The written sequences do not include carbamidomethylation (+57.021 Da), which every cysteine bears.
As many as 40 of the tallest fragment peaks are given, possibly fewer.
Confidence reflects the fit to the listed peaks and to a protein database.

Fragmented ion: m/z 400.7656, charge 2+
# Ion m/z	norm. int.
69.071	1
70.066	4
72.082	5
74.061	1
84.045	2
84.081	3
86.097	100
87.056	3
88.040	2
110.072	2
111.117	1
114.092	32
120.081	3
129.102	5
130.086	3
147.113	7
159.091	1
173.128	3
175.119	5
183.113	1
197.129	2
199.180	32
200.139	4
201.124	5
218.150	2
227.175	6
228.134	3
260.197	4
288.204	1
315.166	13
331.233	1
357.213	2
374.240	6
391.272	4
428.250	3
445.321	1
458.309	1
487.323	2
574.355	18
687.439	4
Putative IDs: {"LLSINIK": "firm"}
Precursor error: -0.1 ppm; Cleavages seen: 6 of 6; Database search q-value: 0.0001; Observed mass: 799.517 Da
Labelled peaks: 147.113: y1+ +K | 260.197: y2+ +I | 374.240: y3+ +N | 487.323: y4+ +I | 574.355: y5+ +S | 687.439: y6+ +L | 227.175: b2+ +LL | 129.102: y1-H2O+ | 130.086: y1-NH3+ | 357.213: y3-NH3+ | 199.180: a2+ | 173.128: internal LS-CO | 183.113: internal LS-H2O | 200.139: internal IN-CO | 201.124: internal LS | 228.134: internal IN | 315.166: internal SIN | 428.250: internal LSIN | 84.081: Imm-K-NH3 | 86.097: Imm-L/I | 87.056: Imm-N

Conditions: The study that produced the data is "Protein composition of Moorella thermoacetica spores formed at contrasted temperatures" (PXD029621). The origin of the sample is Moorella thermoacetica ATCC 39073. The study asks how sporulation temperature affects the structure and protein composition of Moorella thermoacetica spores. Spores were produced at the optimal (55 °C) or low-limit (45 °C) temperature, and total spore protein extracts were compared by label-free shotgun proteomics on three biological replicates per temperature. The sample: strain: ATCC 39073; material: spores; treatment: sporulation at 55 °C; medium: meat liver agar; extract: total spore protein extract. Proteolysis was carried out with trypsin. MS2 spectra: HCD, acquired on Exactive Plus.